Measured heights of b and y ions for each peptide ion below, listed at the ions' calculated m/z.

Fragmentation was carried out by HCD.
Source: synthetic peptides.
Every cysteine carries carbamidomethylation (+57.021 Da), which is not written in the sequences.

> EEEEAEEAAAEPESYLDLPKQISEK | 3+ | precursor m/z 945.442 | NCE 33
147.113	17	y1
259.092	69	b2
363.187	24	y3
388.135	25	b3
476.271	15	y4
588.215	16	b5
604.330	13	y5
710.888	16	y12 2+
823.935	100	y14 2+
829.478	91	y7
942.562	40	y8
959.494	21	y17 2+
1057.589	36	y9
1170.673	21	y10
1420.768	15	y12
1646.864	44	y14

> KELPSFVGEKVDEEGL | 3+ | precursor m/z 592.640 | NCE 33
132.102	100	y1
189.123	57	y2
258.145	9	b2
318.166	1	y3
371.229	29	b3
468.282	1	b4
494.261	2	b9 2+
555.314	13	b5
665.356	3	b12 2+
702.382	30	b6
729.877	2	b13 2+
789.399	5	y7
801.451	9	b7
975.463	8	y9
987.515	5	b9

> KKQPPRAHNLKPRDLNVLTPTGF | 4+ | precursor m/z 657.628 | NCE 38
129.102	73	b2 2+
166.086	100	y1
223.108	53	y2
257.197	14	b2
324.155	16	y3
368.235	7	b6 2+
385.256	17	b3
421.208	38	y4
522.256	5	y5
585.846	2	b10 2+
632.034	32	b16 3+
649.894	4	b11 2+
665.057	15	b17 3+
702.752	9	b18 3+
736.434	4	b19 3+
833.984	5	b14 2+
890.526	14	b15 2+
947.548	31	b16 2+
997.082	24	b17 2+
1053.624	12	b18 2+
1104.148	3	b19 2+

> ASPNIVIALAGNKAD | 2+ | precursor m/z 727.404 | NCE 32
134.045	5	y1
159.076	17	b2
205.082	8	y2
256.129	2	b3
333.177	35	y3
370.172	33	b4
447.220	19	y4
483.256	52	b5
504.241	71	y5
575.278	80	y6
582.325	28	b6
625.367	2	b13 2+
648.370	34	y13 2+
688.362	57	y7
691.886	1	y14 2+
695.409	12	b7
759.400	90	y8
766.446	8	b8
872.484	100	y9
879.530	4	b9
950.567	2	b10
971.552	89	y10
1084.636	19	y11
1198.679	13	y12
1295.732	11	y13